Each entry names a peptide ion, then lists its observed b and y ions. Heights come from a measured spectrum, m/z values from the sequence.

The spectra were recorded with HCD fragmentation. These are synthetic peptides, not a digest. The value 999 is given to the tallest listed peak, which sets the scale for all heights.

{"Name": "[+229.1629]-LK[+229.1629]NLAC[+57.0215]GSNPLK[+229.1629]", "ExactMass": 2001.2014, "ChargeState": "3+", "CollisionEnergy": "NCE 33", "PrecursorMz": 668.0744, "ions": [
  {"moz": 293.710, "relInt": 190, "ion": "y3 2+"},
  {"moz": 343.254, "relInt": 50, "ion": "b1"},
  {"moz": 376.276, "relInt": 380, "ion": "y1"},
  {"moz": 407.781, "relInt": 140, "ion": "b3 2+"},
  {"moz": 464.323, "relInt": 320, "ion": "b4 2+"},
  {"moz": 489.360, "relInt": 150, "ion": "y2"},
  {"moz": 499.842, "relInt": 440, "ion": "b5 2+"},
  {"moz": 502.773, "relInt": 30, "ion": "y7 2+"},
  {"moz": 579.857, "relInt": 350, "ion": "b6 2+"},
  {"moz": 586.413, "relInt": 869, "ion": "y3"},
  {"moz": 608.368, "relInt": 240, "ion": "b7 2+"},
  {"moz": 651.884, "relInt": 430, "ion": "b8 2+"},
  {"moz": 700.456, "relInt": 140, "ion": "y4"},
  {"moz": 708.905, "relInt": 999, "ion": "b9 2+"},
  {"moz": 757.432, "relInt": 30, "ion": "b10 2+"},
  {"moz": 787.488, "relInt": 70, "ion": "y5"},
  {"moz": 813.974, "relInt": 60, "ion": "b11 2+"},
  {"moz": 830.484, "relInt": 60, "ion": "y11 2+"},
  {"moz": 844.509, "relInt": 170, "ion": "y6"},
  {"moz": 927.639, "relInt": 30, "ion": "b4"},
  {"moz": 998.676, "relInt": 60, "ion": "b5"},
  {"moz": 1004.540, "relInt": 130, "ion": "y7"},
  {"moz": 1075.577, "relInt": 80, "ion": "y8"},
  {"moz": 1158.707, "relInt": 20, "ion": "b6"},
  {"moz": 1215.728, "relInt": 10, "ion": "b7"},
  {"moz": 1302.760, "relInt": 30, "ion": "b8"},
  {"moz": 1416.803, "relInt": 40, "ion": "b9"}
]}

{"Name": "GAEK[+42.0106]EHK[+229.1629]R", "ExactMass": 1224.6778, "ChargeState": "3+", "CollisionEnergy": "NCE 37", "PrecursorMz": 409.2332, "ions": [
  {"moz": 129.066, "relInt": 300, "ion": "b2"},
  {"moz": 175.119, "relInt": 340, "ion": "y1"},
  {"moz": 266.692, "relInt": 130, "ion": "y2 2+"},
  {"moz": 335.222, "relInt": 470, "ion": "y3 2+"},
  {"moz": 399.743, "relInt": 569, "ion": "y4 2+"},
  {"moz": 484.796, "relInt": 869, "ion": "y5 2+"},
  {"moz": 549.317, "relInt": 999, "ion": "y6 2+"},
  {"moz": 584.835, "relInt": 60, "ion": "y7 2+"}
]}

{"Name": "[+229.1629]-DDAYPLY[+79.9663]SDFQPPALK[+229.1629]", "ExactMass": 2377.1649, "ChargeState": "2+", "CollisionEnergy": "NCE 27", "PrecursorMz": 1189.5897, "ions": [
  {"moz": 345.197, "relInt": 90, "ion": "b1"},
  {"moz": 376.276, "relInt": 250, "ion": "y1"},
  {"moz": 460.224, "relInt": 260, "ion": "b2"},
  {"moz": 489.360, "relInt": 100, "ion": "y2"},
  {"moz": 531.261, "relInt": 180, "ion": "b3"},
  {"moz": 560.397, "relInt": 30, "ion": "y3"},
  {"moz": 657.450, "relInt": 90, "ion": "y4"},
  {"moz": 694.325, "relInt": 669, "ion": "b4"},
  {"moz": 754.502, "relInt": 999, "ion": "y5"},
  {"moz": 791.377, "relInt": 10, "ion": "b5"},
  {"moz": 842.931, "relInt": 20, "ion": "y12 2+"},
  {"moz": 882.561, "relInt": 60, "ion": "y6"},
  {"moz": 904.461, "relInt": 60, "ion": "b6"},
  {"moz": 924.463, "relInt": 10, "ion": "y13 2+"},
  {"moz": 1029.629, "relInt": 160, "ion": "y7"},
  {"moz": 1144.656, "relInt": 30, "ion": "y8"},
  {"moz": 1147.491, "relInt": 60, "ion": "b7"},
  {"moz": 1231.688, "relInt": 60, "ion": "y9"},
  {"moz": 1234.523, "relInt": 20, "ion": "b8"},
  {"moz": 1349.550, "relInt": 120, "ion": "b9"},
  {"moz": 1474.718, "relInt": 30, "ion": "y10"},
  {"moz": 1496.618, "relInt": 40, "ion": "b10"},
  {"moz": 1624.677, "relInt": 330, "ion": "b11"},
  {"moz": 1684.855, "relInt": 200, "ion": "y12"},
  {"moz": 1721.730, "relInt": 10, "ion": "b12"},
  {"moz": 1847.918, "relInt": 30, "ion": "y13"},
  {"moz": 1889.820, "relInt": 20, "ion": "b14"},
  {"moz": 1918.955, "relInt": 40, "ion": "y14"}
]}

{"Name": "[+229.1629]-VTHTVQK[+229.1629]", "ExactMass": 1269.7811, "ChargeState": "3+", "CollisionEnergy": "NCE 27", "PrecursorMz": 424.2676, "ions": [
  {"moz": 252.671, "relInt": 50, "ion": "y2 2+"},
  {"moz": 284.176, "relInt": 280, "ion": "b3 2+"},
  {"moz": 302.205, "relInt": 40, "ion": "y3 2+"},
  {"moz": 334.700, "relInt": 689, "ion": "b4 2+"},
  {"moz": 376.276, "relInt": 300, "ion": "y1"},
  {"moz": 384.234, "relInt": 120, "ion": "b5 2+"},
  {"moz": 430.286, "relInt": 110, "ion": "b2"},
  {"moz": 448.264, "relInt": 90, "ion": "b6 2+"},
  {"moz": 504.334, "relInt": 999, "ion": "y2"},
  {"moz": 567.345, "relInt": 240, "ion": "b3"},
  {"moz": 603.403, "relInt": 330, "ion": "y3"},
  {"moz": 704.450, "relInt": 90, "ion": "y4"},
  {"moz": 767.461, "relInt": 40, "ion": "b5"}
]}

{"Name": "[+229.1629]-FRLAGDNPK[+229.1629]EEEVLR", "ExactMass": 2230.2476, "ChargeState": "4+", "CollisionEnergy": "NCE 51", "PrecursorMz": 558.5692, "ions": [
  {"moz": 175.119, "relInt": 999, "ion": "y1"},
  {"moz": 267.173, "relInt": 240, "ion": "b2 2+"},
  {"moz": 288.203, "relInt": 150, "ion": "y2"},
  {"moz": 323.716, "relInt": 20, "ion": "b3 2+"},
  {"moz": 359.234, "relInt": 30, "ion": "b4 2+"},
  {"moz": 377.239, "relInt": 250, "ion": "b1"},
  {"moz": 387.271, "relInt": 270, "ion": "y3"},
  {"moz": 387.745, "relInt": 40, "ion": "b5 2+"},
  {"moz": 445.258, "relInt": 819, "ion": "b6 2+"},
  {"moz": 486.626, "relInt": 70, "ion": "b9 3+"},
  {"moz": 502.280, "relInt": 340, "ion": "b7 2+"},
  {"moz": 516.314, "relInt": 989, "ion": "y4"},
  {"moz": 529.640, "relInt": 40, "ion": "b10 3+"},
  {"moz": 533.340, "relInt": 80, "ion": "b2"},
  {"moz": 550.806, "relInt": 70, "ion": "b8 2+"},
  {"moz": 572.654, "relInt": 40, "ion": "b11 3+"},
  {"moz": 614.859, "relInt": 90, "ion": "y8 2+"},
  {"moz": 645.357, "relInt": 210, "ion": "y5"},
  {"moz": 757.904, "relInt": 20, "ion": "y11 2+"},
  {"moz": 774.399, "relInt": 270, "ion": "y6"},
  {"moz": 889.509, "relInt": 290, "ion": "b6"},
  {"moz": 1003.552, "relInt": 130, "ion": "b7"},
  {"moz": 1100.605, "relInt": 40, "ion": "b8"}
]}

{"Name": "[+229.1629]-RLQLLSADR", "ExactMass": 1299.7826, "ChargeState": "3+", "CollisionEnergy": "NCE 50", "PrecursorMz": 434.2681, "ions": [
  {"moz": 175.119, "relInt": 999, "ion": "y1"},
  {"moz": 193.639, "relInt": 240, "ion": "b1 2+"},
  {"moz": 250.181, "relInt": 40, "ion": "b2 2+"},
  {"moz": 290.146, "relInt": 60, "ion": "y2"},
  {"moz": 314.211, "relInt": 230, "ion": "b3 2+"},
  {"moz": 361.183, "relInt": 70, "ion": "y3"},
  {"moz": 370.753, "relInt": 50, "ion": "b4 2+"},
  {"moz": 386.271, "relInt": 80, "ion": "b1"},
  {"moz": 427.295, "relInt": 40, "ion": "b5 2+"},
  {"moz": 448.215, "relInt": 260, "ion": "y4"},
  {"moz": 499.355, "relInt": 430, "ion": "b2"},
  {"moz": 561.299, "relInt": 110, "ion": "y5"},
  {"moz": 627.414, "relInt": 70, "ion": "b3"},
  {"moz": 674.383, "relInt": 40, "ion": "y6"},
  {"moz": 740.498, "relInt": 30, "ion": "b4"},
  {"moz": 802.442, "relInt": 10, "ion": "y7"},
  {"moz": 915.526, "relInt": 20, "ion": "y8"}
]}

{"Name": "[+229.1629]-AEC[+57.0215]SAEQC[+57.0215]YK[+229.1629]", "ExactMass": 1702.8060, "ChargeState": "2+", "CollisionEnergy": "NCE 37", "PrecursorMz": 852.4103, "ions": [
  {"moz": 301.207, "relInt": 679, "ion": "b1"},
  {"moz": 376.276, "relInt": 999, "ion": "y1"},
  {"moz": 430.250, "relInt": 639, "ion": "b2"},
  {"moz": 539.339, "relInt": 589, "ion": "y2"},
  {"moz": 590.281, "relInt": 420, "ion": "b3"},
  {"moz": 677.313, "relInt": 460, "ion": "b4"},
  {"moz": 699.370, "relInt": 619, "ion": "y3"},
  {"moz": 748.350, "relInt": 539, "ion": "b5"},
  {"moz": 827.428, "relInt": 619, "ion": "y4"},
  {"moz": 877.392, "relInt": 909, "ion": "b6"},
  {"moz": 956.471, "relInt": 410, "ion": "y5"},
  {"moz": 1005.451, "relInt": 480, "ion": "b7"},
  {"moz": 1027.508, "relInt": 240, "ion": "y6"},
  {"moz": 1114.540, "relInt": 430, "ion": "y7"},
  {"moz": 1165.482, "relInt": 300, "ion": "b8"},
  {"moz": 1274.571, "relInt": 410, "ion": "y8"},
  {"moz": 1403.613, "relInt": 230, "ion": "y9"}
]}

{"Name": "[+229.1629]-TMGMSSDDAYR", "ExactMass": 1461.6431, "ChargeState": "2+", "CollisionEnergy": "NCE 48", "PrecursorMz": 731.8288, "ions": [
  {"moz": 175.119, "relInt": 999, "ion": "y1"},
  {"moz": 331.218, "relInt": 420, "ion": "b1"},
  {"moz": 338.182, "relInt": 120, "ion": "y2"},
  {"moz": 409.219, "relInt": 739, "ion": "y3"},
  {"moz": 462.258, "relInt": 190, "ion": "b2"},
  {"moz": 519.280, "relInt": 460, "ion": "b3"},
  {"moz": 524.246, "relInt": 280, "ion": "y4"},
  {"moz": 639.273, "relInt": 20, "ion": "y5"},
  {"moz": 650.320, "relInt": 200, "ion": "b4"},
  {"moz": 726.305, "relInt": 10, "ion": "y6"},
  {"moz": 737.352, "relInt": 60, "ion": "b5"},
  {"moz": 813.337, "relInt": 10, "ion": "y7"},
  {"moz": 824.384, "relInt": 20, "ion": "b6"},
  {"moz": 939.411, "relInt": 60, "ion": "b7"},
  {"moz": 1001.399, "relInt": 10, "ion": "y9"},
  {"moz": 1054.438, "relInt": 80, "ion": "b8"},
  {"moz": 1132.440, "relInt": 10, "ion": "y10"}
]}

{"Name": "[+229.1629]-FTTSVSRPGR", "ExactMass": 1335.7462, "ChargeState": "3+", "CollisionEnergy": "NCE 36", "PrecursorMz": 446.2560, "ions": [
  {"moz": 165.100, "relInt": 69, "ion": "y3 2+"},
  {"moz": 175.119, "relInt": 459, "ion": "y1"},
  {"moz": 232.140, "relInt": 57, "ion": "y2"},
  {"moz": 243.151, "relInt": 23, "ion": "y4 2+"},
  {"moz": 286.667, "relInt": 46, "ion": "y5 2+"},
  {"moz": 329.193, "relInt": 999, "ion": "y3"},
  {"moz": 336.201, "relInt": 57, "ion": "y6 2+"},
  {"moz": 377.239, "relInt": 390, "ion": "b1"},
  {"moz": 379.717, "relInt": 92, "ion": "y7 2+"},
  {"moz": 430.241, "relInt": 184, "ion": "y8 2+"},
  {"moz": 478.286, "relInt": 448, "ion": "b2"},
  {"moz": 480.765, "relInt": 425, "ion": "y9 2+"},
  {"moz": 485.294, "relInt": 23, "ion": "y4"},
  {"moz": 504.787, "relInt": 115, "ion": "b7 2+"},
  {"moz": 553.314, "relInt": 11, "ion": "b8 2+"},
  {"moz": 572.326, "relInt": 126, "ion": "y5"},
  {"moz": 579.334, "relInt": 505, "ion": "b3"},
  {"moz": 581.825, "relInt": 138, "ion": "b9 2+"},
  {"moz": 666.366, "relInt": 781, "ion": "b4"},
  {"moz": 671.395, "relInt": 46, "ion": "y6"},
  {"moz": 758.427, "relInt": 115, "ion": "y7"},
  {"moz": 765.434, "relInt": 103, "ion": "b5"},
  {"moz": 852.466, "relInt": 57, "ion": "b6"},
  {"moz": 859.474, "relInt": 92, "ion": "y8"},
  {"moz": 960.522, "relInt": 103, "ion": "y9"}
]}